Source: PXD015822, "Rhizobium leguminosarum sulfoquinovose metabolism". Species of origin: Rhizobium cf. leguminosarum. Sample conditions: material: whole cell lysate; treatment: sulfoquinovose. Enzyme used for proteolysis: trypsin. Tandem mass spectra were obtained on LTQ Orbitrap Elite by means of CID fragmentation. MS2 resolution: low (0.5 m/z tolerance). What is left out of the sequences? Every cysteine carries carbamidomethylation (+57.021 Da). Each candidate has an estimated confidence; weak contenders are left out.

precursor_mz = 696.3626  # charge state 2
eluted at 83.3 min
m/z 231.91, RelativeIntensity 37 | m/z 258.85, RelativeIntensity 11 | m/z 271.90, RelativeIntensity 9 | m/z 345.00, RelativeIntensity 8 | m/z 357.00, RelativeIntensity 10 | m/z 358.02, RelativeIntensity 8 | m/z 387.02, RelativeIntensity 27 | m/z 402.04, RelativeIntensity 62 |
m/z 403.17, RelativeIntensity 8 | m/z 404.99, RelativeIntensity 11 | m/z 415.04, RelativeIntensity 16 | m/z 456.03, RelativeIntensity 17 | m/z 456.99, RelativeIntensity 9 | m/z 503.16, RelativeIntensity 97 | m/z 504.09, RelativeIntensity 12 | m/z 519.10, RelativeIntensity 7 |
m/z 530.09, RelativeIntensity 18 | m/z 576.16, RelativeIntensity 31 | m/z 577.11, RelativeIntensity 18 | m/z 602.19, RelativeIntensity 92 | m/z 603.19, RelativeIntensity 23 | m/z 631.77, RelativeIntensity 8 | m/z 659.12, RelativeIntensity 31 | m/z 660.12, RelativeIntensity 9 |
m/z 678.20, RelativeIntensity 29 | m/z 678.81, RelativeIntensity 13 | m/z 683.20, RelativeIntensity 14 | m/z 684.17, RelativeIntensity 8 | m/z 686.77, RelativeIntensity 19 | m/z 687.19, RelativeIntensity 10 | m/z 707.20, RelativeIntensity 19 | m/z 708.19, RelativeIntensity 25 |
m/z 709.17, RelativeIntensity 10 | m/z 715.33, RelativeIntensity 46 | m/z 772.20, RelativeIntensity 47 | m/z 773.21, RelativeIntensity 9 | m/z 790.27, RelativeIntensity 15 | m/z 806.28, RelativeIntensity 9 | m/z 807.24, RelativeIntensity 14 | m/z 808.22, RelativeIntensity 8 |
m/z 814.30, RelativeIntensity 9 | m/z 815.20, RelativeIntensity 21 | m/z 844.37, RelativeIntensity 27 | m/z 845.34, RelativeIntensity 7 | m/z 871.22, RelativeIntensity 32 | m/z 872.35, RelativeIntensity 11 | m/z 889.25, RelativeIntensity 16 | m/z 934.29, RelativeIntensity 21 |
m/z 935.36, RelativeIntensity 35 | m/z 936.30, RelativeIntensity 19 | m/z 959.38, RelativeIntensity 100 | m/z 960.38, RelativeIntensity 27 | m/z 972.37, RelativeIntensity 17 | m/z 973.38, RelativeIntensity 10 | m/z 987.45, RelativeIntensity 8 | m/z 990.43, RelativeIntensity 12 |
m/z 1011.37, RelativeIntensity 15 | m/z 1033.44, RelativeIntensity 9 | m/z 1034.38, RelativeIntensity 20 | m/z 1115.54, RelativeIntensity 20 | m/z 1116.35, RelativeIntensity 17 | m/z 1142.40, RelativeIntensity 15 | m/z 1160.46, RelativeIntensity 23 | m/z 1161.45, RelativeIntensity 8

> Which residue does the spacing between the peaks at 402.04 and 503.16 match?
A residue mass of 101.05, that of threonine (T), matches the observed gap of 101.12.

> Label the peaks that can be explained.
- y9, 959.38
- y5, 503.16
- y6, 602.19
- y4, 402.04
- b7-H2O, 772.20
- y7, 715.33
- y2, 231.91
- b8-H2O, 871.22
- b6-H2O, 659.12
- y8, 844.37
- y9 M+1, 960.38
- y6 M+1, 603.19
- b11, 1160.46
- y11, 1115.54
- b5-H2O, 530.09
- b9-H2O, 972.37
- y11 M+1, 1116.35
- b4-H2O, 415.04
- b8, 889.25
- b7, 790.27
- b11-H2O, 1142.40
- y5 M+1, 504.09
- b9, 990.43
- b8-H2O M+1, 872.35
- b9-H2O M+1, 973.38
- prec-H2O^2, 687.19
- b6-H2O M+1, 660.12
- b7-H2O M+1, 773.21
- y12^2, 631.77
- y4 M+1, 403.17
- b11 M+1, 1161.45
- y3, 345.00
- y8 M+1, 845.34

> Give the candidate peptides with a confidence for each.
EFGVDEIVTGIGR
Estimated confidence: almost certain, 99%

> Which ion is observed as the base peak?
The ion at m/z 959.38 is y9, corresponding to the last 9 residues (DEIVTGIGR), charge 1+.

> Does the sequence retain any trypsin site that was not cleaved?
Count: 0.